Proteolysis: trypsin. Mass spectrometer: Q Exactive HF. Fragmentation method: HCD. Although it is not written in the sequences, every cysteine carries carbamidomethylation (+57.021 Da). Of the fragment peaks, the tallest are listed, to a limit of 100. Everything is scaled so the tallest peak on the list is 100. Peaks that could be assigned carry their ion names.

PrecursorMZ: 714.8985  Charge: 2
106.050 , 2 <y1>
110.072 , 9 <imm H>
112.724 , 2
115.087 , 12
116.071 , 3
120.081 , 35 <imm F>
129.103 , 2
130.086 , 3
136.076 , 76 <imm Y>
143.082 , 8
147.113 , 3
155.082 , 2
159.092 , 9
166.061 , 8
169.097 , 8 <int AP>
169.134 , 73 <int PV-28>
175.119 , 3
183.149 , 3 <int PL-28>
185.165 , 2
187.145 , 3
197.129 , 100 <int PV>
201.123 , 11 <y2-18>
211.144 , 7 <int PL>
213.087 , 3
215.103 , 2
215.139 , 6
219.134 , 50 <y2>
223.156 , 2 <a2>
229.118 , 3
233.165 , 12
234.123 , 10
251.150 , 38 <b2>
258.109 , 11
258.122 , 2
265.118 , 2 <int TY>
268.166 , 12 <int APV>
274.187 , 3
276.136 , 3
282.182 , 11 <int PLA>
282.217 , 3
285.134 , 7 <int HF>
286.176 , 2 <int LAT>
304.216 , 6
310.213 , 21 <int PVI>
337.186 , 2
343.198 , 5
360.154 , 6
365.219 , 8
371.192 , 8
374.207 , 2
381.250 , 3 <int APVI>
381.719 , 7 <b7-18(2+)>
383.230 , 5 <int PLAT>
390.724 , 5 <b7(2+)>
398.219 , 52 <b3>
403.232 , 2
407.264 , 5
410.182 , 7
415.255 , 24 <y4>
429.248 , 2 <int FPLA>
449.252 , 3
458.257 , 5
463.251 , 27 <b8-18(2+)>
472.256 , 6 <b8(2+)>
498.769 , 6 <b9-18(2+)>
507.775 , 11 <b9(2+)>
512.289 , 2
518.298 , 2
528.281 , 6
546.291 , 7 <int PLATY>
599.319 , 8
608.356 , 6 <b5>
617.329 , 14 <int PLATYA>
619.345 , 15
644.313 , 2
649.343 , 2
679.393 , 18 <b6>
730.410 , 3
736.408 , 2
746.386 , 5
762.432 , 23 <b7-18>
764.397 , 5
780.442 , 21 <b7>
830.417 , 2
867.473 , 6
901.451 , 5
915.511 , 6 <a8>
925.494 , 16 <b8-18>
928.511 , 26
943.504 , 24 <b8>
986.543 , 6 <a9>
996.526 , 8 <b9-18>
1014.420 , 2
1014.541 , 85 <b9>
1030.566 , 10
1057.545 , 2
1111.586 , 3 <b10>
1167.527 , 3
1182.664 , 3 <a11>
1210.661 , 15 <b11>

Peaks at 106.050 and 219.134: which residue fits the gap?
The interval measures 113.084 and matches leucine or isoleucine (L/I), residue mass 113.084.

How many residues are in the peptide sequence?
Residue count: 13.

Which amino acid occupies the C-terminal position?
Serine, written S.

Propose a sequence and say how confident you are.
IHFPLATYAPVIS
Match probability: 0.99

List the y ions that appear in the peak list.
y1, y2 and y4.

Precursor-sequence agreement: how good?
That is an error of +0.8 ppm, since the calculated m/z is 714.8979.

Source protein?
Tubulin alpha-1A chain (TUBA1A, Q71U36), residues 265 to 277 (shared; other genes: 5).